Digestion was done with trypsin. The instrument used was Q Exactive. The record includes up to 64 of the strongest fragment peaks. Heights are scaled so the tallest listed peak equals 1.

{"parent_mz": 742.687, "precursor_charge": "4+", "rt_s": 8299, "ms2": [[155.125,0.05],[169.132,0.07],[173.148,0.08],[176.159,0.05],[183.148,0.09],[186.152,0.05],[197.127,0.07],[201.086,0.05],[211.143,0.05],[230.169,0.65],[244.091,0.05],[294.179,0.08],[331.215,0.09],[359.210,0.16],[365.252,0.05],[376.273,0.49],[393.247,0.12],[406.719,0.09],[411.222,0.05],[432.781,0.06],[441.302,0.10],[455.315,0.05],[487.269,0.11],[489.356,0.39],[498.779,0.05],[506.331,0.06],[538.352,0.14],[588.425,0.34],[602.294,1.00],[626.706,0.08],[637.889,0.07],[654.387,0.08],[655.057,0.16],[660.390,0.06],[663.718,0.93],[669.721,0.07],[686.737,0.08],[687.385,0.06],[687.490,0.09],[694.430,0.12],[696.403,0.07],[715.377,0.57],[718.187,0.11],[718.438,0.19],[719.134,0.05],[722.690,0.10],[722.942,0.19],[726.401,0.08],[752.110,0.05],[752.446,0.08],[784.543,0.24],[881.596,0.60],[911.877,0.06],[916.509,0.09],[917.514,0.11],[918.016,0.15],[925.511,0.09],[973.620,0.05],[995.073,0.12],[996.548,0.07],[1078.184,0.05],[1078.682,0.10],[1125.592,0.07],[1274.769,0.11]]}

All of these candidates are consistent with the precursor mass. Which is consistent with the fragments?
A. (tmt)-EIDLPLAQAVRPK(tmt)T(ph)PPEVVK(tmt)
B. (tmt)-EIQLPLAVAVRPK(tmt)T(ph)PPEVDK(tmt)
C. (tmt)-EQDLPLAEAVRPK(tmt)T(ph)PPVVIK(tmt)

(tmt)-EQDLPLAEAVRPK(tmt)T(ph)PPVVIK(tmt), labeled C. Tally of matched b and y ions: 4 for A, 4 for B and 15 for C.

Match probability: 0.99
Annotation:
169.132	internal-PV-CO
183.148	internal-LP-CO
197.127	internal-PV
201.086	internal-AE
211.143	internal-LP
230.169	tag ion
244.091	internal-QD
294.179	internal-PPV
331.215	a1
359.210	b1
376.273	y1
393.247	internal-PPVV
411.222	internal-PLAE
441.302	y6^2+
455.315	internal-PK(tmt)
487.269	b2
489.356	y2
506.331	internal-PPVVI
588.425	y3
602.294	b3
687.385	a4
687.490	y4
715.377	b4
718.187	precursor-H3PO4^4+
718.438	precursor-H3PO4^4+ isotope
726.401	b11^2+
784.543	y5
881.596	y6
925.511	b6
995.073	b14-H3PO4^2+
996.548	b7
1078.184	y16-H3PO4^2+
1078.682	y16-H3PO4^2+ isotope
1125.592	b8